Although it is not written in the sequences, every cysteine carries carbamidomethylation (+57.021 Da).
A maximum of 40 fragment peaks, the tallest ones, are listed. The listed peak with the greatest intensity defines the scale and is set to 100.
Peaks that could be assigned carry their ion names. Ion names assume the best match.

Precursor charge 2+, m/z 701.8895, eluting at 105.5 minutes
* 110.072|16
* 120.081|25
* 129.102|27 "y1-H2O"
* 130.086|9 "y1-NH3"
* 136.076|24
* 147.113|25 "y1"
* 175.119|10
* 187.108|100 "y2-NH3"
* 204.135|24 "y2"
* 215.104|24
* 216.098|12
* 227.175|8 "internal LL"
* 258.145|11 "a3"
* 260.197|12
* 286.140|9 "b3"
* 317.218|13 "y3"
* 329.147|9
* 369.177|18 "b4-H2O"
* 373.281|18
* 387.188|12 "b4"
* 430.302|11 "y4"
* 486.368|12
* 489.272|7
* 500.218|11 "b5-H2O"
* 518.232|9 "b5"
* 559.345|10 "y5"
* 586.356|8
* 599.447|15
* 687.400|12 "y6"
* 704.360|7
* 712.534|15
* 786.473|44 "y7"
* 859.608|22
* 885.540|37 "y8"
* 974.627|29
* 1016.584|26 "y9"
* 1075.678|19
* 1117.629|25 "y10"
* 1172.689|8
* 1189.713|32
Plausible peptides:
1. N[Deamidated]GLTMVVQELLGK [0.98]
PTMs: deamidation on N1 | Formula: C61H107N15O20S | Calculated monoisotopic mass: 1401.7538 Da | Bonds covered: 10 of 12 | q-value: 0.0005 | From protein: Serine/threonine-protein phosphatase 6 regulatory ankyrin repeat subunit A (ANKRD28, O15084) | Protein's organism: Homo sapiens | Observed mass: 1401.764 Da | Residues the ladder does not order: N1-L3

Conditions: The sample is from Homo sapiens. The proteins were cleaved with trypsin. Precursors were fragmented using HCD; instrument: Q Exactive HF.